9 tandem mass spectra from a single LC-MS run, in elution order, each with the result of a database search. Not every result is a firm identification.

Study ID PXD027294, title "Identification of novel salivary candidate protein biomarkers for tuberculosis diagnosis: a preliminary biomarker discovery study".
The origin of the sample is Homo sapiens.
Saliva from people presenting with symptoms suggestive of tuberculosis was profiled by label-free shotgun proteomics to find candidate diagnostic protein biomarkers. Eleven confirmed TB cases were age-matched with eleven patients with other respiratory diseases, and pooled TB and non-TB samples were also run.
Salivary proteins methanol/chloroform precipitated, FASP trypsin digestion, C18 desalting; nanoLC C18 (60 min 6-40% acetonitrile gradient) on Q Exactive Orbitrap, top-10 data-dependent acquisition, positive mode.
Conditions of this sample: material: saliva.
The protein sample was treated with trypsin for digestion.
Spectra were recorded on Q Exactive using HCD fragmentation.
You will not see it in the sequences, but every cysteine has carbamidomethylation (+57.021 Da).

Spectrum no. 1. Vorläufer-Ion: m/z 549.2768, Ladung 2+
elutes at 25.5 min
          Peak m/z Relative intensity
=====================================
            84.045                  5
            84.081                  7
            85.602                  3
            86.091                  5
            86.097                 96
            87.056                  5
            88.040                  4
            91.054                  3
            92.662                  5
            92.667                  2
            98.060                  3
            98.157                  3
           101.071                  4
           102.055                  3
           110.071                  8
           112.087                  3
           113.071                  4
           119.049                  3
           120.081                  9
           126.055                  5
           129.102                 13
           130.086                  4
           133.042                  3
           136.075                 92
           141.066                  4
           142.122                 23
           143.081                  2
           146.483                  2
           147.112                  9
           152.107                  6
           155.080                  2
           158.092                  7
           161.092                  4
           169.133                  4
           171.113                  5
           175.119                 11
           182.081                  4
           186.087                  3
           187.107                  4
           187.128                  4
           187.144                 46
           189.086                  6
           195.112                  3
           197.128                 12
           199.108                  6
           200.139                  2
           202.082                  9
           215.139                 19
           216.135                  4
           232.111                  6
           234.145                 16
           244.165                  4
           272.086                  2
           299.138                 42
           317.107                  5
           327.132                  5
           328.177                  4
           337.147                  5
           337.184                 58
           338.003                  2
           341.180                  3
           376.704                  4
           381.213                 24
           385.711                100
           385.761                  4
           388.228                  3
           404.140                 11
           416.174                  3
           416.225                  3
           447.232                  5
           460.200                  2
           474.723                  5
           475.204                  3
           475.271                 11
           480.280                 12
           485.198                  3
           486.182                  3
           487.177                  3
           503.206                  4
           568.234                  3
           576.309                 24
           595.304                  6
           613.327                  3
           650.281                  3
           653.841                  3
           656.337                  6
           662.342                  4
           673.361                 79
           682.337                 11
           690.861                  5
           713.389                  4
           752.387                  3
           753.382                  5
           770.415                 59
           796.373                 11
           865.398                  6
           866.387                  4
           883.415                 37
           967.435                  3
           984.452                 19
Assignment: ITSNSDVFSK
Estimated confidence: confident
Formula: C47H76N12O18
Cleavages seen: 9 of 9
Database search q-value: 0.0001
Marked peaks:
ion	m/z
imm. K-NH3	84.08
imm. L/I	86.10
imm. N	87.06
imm. D	88.04
imm. F	120.08
y1-H2O	129.10
y1-NH3	130.09
y1	147.11
a2	187.14
b2-H2O	197.13
b2	215.14
y2-H2O	216.14
y2	234.15
int. NSD	317.11
y3	381.21
int. SNSD	404.14
int. NSDV	416.17
y4	480.28
y5	595.30
y6	682.34
y7	796.37
y8-H2O	865.40
y8-NH3	866.39
y8	883.42
y9-NH3	967.44
y9	984.45

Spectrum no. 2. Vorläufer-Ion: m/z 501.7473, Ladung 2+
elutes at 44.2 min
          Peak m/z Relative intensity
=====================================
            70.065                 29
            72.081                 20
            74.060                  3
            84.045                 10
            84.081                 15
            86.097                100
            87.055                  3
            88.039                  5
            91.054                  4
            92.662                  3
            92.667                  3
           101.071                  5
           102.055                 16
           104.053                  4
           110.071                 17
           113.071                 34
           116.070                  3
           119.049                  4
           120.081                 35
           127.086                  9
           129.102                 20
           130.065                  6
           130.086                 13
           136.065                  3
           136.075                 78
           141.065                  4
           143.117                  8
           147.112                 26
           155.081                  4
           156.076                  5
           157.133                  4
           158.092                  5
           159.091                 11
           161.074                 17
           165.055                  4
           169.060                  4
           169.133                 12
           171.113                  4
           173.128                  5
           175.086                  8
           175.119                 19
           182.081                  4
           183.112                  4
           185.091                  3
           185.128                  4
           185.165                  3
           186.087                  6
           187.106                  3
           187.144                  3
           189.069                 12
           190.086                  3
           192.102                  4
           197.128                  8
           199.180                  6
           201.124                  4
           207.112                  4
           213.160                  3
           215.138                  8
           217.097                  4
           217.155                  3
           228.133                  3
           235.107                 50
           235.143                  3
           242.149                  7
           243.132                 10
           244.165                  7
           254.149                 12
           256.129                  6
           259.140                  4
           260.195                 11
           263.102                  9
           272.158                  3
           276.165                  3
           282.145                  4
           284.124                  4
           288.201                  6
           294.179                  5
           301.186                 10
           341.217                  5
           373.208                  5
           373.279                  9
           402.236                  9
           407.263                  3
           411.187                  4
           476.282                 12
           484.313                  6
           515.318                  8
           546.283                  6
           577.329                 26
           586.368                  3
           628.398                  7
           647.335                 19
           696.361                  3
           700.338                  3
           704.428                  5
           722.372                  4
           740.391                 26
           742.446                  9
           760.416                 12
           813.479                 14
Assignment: DFYTSITR
Estimated confidence: likely
Marked peaks:
ion	m/z
imm. T	74.06
imm. L/I	86.10
a1	88.04
imm. F	120.08
imm. Y	136.08
y1-NH3	158.09
y1	175.12
a2	235.11
y2-NH3	259.14
b2	263.10
y2	276.17
y4	476.28
y5	577.33
y6	740.39

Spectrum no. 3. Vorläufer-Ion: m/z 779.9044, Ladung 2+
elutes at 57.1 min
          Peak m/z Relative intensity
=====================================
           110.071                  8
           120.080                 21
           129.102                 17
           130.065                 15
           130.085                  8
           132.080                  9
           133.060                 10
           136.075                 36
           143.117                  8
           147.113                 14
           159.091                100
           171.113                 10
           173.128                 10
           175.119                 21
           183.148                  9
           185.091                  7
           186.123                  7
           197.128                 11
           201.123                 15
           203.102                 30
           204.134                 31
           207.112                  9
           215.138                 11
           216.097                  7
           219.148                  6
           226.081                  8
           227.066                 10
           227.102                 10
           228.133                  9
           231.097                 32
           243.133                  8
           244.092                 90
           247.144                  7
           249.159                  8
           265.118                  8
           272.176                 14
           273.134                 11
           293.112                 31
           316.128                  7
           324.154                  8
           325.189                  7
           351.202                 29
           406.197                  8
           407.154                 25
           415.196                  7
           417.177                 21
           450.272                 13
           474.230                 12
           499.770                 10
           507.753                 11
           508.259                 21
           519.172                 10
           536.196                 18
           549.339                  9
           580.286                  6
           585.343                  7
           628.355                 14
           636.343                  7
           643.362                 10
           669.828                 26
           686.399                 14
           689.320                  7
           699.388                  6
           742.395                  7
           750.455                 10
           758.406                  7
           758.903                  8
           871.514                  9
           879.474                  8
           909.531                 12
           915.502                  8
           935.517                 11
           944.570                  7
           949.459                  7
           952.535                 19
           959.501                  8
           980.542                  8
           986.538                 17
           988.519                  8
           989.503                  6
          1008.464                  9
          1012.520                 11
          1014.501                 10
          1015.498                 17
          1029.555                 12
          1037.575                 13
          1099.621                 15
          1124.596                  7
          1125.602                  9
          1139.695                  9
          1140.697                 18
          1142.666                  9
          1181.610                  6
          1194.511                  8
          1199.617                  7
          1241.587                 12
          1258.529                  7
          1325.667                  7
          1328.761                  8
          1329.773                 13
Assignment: TEWLDGK[Carbamyl]HVVFGK
Estimated confidence: possible
Alternative assignments: [Carbamyl]-TEWLDGKHVVFGK (unlikely)
The fragments leave the site open.
Marked peaks (first sequence):
ion	m/z
imm. H	110.07
imm. F	120.08
y1-H2O	129.10
y1-NH3	130.09
y1	147.11
imm. W	159.09
y2-H2O	186.12
a2	203.10
y2	204.13
b2	231.10
y3	351.20
int. WLD	415.20
b3	417.18
y4	450.27
y5	549.34
b11-NH3²⁺	669.83
y6	686.40
y9-NH3	1012.52
y9	1029.56
y10-NH3	1125.60

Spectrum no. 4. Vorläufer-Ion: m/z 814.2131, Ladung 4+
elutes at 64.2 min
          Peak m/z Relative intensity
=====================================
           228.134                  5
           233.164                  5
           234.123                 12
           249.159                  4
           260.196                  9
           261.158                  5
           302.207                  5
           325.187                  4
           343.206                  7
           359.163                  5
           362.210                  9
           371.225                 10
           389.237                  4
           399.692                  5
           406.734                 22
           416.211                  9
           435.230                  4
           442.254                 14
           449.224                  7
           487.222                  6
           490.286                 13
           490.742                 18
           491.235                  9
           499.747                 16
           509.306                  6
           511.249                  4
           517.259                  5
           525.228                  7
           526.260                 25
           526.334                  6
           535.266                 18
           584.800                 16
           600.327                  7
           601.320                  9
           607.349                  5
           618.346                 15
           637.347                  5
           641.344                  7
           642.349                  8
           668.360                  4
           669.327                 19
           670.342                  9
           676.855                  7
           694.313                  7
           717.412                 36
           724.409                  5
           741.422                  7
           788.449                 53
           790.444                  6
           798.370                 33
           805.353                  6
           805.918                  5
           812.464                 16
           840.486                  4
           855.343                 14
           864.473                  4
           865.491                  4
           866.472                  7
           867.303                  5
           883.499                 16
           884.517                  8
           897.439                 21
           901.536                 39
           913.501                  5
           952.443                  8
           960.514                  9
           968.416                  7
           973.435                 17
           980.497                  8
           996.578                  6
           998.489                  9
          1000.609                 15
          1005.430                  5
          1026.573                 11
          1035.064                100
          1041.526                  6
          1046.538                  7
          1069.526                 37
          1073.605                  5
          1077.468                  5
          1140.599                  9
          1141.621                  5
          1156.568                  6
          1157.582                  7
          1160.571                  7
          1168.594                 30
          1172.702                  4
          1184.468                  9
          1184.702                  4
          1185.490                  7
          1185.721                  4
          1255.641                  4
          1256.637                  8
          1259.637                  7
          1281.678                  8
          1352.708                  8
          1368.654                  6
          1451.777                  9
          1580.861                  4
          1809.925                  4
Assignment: IIIKN[Deamidated]FDIPKSVRPNDEVTAVLAVQTELK isolated at M+2
Estimated confidence: likely
Alternative assignments: IIIKNFDIPKSVRPNDEVTAVLAVQTELK isolated at M+3 (unlikely)
The extra dalton could be deamidation or an isotope peak.
Marked peaks (first sequence):
ion	m/z
y2	260.20
int. SVR	343.21
y3-H2O	371.23
y3	389.24
y4	490.29
b13³⁺	509.31
y5-H2O	600.33
y5-NH3	601.32
y5	618.35
y6	717.41
y7	788.45
y8-NH3	884.52
y8	901.54
y9	1000.61
y19²⁺	1035.06
y11	1172.70

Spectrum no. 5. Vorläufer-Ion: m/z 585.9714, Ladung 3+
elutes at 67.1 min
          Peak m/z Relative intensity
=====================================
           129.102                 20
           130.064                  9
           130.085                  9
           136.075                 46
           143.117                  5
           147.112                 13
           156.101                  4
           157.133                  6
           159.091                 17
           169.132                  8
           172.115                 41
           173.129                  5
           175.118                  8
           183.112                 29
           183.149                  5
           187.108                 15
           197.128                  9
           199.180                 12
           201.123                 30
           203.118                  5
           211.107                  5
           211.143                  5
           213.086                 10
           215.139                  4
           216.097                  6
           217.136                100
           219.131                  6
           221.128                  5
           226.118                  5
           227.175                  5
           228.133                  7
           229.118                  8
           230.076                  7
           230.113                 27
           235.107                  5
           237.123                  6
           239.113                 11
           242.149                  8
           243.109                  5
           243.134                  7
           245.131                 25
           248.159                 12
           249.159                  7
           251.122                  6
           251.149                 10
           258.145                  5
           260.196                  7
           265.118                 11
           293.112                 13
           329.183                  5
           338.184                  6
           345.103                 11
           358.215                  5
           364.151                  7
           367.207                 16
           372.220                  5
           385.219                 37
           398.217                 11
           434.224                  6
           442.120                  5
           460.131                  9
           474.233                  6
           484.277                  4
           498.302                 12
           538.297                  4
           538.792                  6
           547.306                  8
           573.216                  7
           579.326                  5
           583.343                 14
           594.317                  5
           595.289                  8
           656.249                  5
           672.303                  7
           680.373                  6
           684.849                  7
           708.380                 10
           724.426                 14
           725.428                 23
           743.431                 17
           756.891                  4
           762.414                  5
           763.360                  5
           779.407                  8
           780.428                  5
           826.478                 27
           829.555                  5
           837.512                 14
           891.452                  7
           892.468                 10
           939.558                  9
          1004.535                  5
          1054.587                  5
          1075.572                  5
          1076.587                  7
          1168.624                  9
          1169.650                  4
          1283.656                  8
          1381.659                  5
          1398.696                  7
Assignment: MILDDGGDLTNLIHTK
Estimated confidence: confident
Formula: C75H126N20O26S
Cleavages seen: 12 of 15
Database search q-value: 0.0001
Marked peaks:
ion	m/z
y1-H2O	129.10
y1-NH3	130.09
y1	147.11
a2	217.14
int. DGG	230.08
b2	245.13
y2	248.16
int. LTN	329.18
int. DDGG	345.10
b3	358.22
y3-H2O	367.21
y3	385.22
y4	498.30
y10-H2O²⁺	547.31
y6	725.43
y7	826.48
y8	939.56
y9	1054.59
y11	1168.62
y12	1283.66
y13-NH3	1381.66
y13	1398.70

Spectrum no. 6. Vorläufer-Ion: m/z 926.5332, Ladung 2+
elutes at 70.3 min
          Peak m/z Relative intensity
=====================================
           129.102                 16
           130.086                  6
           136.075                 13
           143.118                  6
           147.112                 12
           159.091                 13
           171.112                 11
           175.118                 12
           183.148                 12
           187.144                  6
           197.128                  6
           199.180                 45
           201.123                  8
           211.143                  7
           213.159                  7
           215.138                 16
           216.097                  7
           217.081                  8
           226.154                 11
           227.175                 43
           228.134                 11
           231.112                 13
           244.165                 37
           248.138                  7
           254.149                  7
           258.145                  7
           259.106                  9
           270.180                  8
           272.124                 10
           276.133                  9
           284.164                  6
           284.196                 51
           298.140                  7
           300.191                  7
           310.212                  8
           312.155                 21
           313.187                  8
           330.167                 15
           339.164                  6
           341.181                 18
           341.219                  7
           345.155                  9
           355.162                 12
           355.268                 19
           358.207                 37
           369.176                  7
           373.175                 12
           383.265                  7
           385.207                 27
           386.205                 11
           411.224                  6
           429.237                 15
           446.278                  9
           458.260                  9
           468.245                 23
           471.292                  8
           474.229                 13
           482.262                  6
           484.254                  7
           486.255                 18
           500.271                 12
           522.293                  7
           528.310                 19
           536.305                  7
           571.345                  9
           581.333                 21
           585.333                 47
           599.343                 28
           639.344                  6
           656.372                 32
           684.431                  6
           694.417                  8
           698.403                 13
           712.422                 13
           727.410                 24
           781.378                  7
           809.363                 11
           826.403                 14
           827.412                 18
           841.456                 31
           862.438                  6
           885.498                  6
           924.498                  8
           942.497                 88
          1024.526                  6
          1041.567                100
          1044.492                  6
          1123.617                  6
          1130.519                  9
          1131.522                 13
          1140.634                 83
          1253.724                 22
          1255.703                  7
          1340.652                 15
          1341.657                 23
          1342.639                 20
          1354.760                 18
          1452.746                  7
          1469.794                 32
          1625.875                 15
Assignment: LLGVDTLVVTNAAGGLNPK
Estimated confidence: confident
Formula: C82H142N22O26
Cleavages seen: 17 of 18
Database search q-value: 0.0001
Marked peaks:
ion	m/z
y1-H2O	129.10
y1-NH3	130.09
int. LG-CO	143.12
y1	147.11
int. LG	171.11
int. TL-CO	187.14
int. TL-H2O	197.13
a2	199.18
int. VT	201.12
int. LV	213.16
int. TL	215.14
int. TN	216.10
int. DT	217.08
y2-H2O	226.15
b2	227.18
int. LN	228.13
y2	244.17
int. LGV	270.18
int. GVD	272.12
b3	284.20
int. VVT	300.19
int. DTL-H2O	312.16
int. DTL	330.17
y3-NH3	341.18
a4	355.27
y3	358.21
b4	383.27
int. LGVD	385.21
int. VTNA	386.21
y4	471.29
y5	528.31
a6	571.35
b6-H2O	581.33
y6	585.33
b6	599.34
y7-NH3	639.34
y7	656.37
a7	684.43
b7-H2O	694.42
b7	712.42
y8	727.41
y9	841.46
y10-H2O	924.50
y10	942.50
y11	1041.57
y12-NH3	1123.62
y12	1140.63
y13	1253.72
y14	1354.76
y15	1469.79
y17	1625.88

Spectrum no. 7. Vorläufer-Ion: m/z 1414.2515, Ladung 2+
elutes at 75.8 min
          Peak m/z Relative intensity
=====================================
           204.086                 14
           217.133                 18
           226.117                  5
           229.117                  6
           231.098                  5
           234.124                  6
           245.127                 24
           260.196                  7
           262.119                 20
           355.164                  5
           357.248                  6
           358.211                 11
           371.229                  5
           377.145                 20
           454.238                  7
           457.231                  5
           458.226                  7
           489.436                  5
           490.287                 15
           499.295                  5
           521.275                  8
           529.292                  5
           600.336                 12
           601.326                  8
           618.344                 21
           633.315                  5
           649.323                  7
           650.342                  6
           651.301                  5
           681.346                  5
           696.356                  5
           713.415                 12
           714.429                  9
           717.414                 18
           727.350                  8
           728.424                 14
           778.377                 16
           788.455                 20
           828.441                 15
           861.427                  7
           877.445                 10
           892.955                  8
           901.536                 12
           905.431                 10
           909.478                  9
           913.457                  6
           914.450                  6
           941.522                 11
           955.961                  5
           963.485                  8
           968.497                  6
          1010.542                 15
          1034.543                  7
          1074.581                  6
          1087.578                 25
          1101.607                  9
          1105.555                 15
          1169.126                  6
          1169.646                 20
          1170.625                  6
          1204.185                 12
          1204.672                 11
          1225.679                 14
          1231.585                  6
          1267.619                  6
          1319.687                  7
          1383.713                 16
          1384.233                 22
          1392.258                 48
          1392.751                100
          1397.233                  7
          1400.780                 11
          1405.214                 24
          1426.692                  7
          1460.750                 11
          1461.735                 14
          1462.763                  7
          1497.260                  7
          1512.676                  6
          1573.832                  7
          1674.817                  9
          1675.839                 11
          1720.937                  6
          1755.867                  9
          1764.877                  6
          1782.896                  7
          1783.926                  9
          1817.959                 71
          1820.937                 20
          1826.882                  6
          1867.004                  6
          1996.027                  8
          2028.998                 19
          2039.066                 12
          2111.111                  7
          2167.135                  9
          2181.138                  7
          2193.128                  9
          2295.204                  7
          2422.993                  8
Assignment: NFDIPKSVRPNDE[Carboxy]VTAVLAVQTELK
Estimated confidence: unlikely
Marked peaks:
ion	m/z
a2	234.12
y2	260.20
b2	262.12
y3-H2O	371.23
b3	377.15
int. VQTE	458.23
y4	490.29
y5-H2O	600.34
y5-NH3	601.33
y5	618.34
y6	717.41
y7	788.46
y15-H2O²⁺	828.44
y16-NH3²⁺	877.45
y8	901.54
b16-H2O²⁺	905.43
b16²⁺	914.45
y21²⁺	1169.65
b12	1383.71
precursor-H2O²⁺	1405.21
b19	2111.11
b20-NH3	2193.13

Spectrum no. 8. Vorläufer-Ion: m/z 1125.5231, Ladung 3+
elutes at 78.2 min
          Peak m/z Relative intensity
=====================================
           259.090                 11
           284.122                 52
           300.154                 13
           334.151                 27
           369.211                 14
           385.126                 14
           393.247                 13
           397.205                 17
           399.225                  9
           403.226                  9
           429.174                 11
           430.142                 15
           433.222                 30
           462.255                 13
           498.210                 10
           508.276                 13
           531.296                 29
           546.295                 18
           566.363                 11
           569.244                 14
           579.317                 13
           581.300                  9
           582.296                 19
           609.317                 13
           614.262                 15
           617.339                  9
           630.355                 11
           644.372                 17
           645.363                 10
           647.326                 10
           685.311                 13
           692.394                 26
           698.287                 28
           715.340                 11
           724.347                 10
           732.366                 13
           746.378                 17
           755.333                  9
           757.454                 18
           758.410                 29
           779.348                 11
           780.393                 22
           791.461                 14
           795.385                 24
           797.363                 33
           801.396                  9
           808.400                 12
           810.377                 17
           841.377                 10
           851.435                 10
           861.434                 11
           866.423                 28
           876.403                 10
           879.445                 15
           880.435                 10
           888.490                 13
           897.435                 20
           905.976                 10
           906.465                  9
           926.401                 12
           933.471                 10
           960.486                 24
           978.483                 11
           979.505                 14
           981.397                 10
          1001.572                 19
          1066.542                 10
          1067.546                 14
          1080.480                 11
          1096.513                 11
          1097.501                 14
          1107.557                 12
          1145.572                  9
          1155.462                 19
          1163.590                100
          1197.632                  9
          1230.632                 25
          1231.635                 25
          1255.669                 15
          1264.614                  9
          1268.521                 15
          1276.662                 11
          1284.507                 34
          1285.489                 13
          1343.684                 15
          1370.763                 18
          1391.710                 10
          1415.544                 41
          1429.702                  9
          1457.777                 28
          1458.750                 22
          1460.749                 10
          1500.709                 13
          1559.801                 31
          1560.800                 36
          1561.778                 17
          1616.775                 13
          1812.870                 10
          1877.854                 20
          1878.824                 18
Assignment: QTFSISSM[Oxidation]SEN[Deamidated]GYDPQQNLNDLMLLQLDR
Estimated confidence: unlikely
Alternative assignments: QTFSISSM[Oxidation]SENGYDPQQNLN[Deamidated]DLMLLQLDR (unlikely); QTFSISSM[Oxidation]SENGYDPQQN[Deamidated]LNDLMLLQLDR (unlikely); Q[Deamidated]TFSISSM[Oxidation]SENGYDPQQNLNDLMLLQLDR (unlikely)
The fragments leave the site open.
Marked peaks (first sequence):
ion	m/z
y3	403.23
y4	531.30
y5	644.37
y6	757.45
y7	888.49
y15²⁺	905.98
y8	1001.57
y10	1230.63
y10 isotope	1231.64
b12-H2O	1268.52
y12	1457.78

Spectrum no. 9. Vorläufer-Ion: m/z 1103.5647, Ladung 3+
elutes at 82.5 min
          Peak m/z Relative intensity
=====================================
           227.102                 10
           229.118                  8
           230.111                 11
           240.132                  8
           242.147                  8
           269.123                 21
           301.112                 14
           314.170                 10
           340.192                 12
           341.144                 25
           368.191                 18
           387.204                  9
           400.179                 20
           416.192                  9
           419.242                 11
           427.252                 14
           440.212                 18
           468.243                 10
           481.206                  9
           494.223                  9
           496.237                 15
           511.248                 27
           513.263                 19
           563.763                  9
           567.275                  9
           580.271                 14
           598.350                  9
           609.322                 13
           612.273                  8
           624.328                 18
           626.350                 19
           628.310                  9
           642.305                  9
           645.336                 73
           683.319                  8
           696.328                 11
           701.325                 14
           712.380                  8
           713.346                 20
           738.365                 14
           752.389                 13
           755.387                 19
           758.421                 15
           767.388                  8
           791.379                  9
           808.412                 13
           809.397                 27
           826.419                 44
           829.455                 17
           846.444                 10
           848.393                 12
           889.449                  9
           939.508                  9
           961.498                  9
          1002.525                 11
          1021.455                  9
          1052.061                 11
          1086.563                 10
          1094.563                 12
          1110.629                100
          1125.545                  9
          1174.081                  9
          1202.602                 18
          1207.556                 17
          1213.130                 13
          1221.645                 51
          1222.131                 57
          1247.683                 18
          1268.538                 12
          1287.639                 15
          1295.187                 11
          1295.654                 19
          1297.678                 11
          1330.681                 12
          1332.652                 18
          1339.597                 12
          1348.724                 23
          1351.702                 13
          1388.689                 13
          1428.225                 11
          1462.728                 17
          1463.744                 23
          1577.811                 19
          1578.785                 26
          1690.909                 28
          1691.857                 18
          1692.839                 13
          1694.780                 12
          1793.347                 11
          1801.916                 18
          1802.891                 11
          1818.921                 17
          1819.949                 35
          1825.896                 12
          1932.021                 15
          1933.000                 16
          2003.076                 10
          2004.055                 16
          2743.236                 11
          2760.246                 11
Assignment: GAGTVFDAFPDQVAIQLN[Deamidated]DTHPALAIPELMR
Estimated confidence: confident
Formula: C148H230N38O46S
Cleavages seen: 17 of 30
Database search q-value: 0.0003
Marked peaks:
ion	m/z
int. AGT	230.11
b4-H2O	269.12
y5-H2O²⁺	314.17
int. PDQ	341.14
b5-H2O	368.19
y3	419.24
int. PDQV	440.21
int. FDAF	481.21
int. PDQVA	511.25
int. PDQVAI	624.33
y5-NH3	628.31
y5	645.34
b8-H2O	701.33
y6	758.42
y7	829.46
y15²⁺	846.44
b9-H2O	848.39
y18²⁺	1002.53
y19²⁺	1052.06
y10	1110.63
y22-H2O²⁺	1213.13
y22²⁺	1222.13
y11	1247.68
y23²⁺	1295.65
b26²⁺	1332.65
y12	1348.72
y25²⁺	1388.69
y13	1463.74
y14	1578.79
y15	1691.86
y16-H2O	1801.92
y16-NH3	1802.89
y16	1819.95
y17	1933.00
y18	2004.06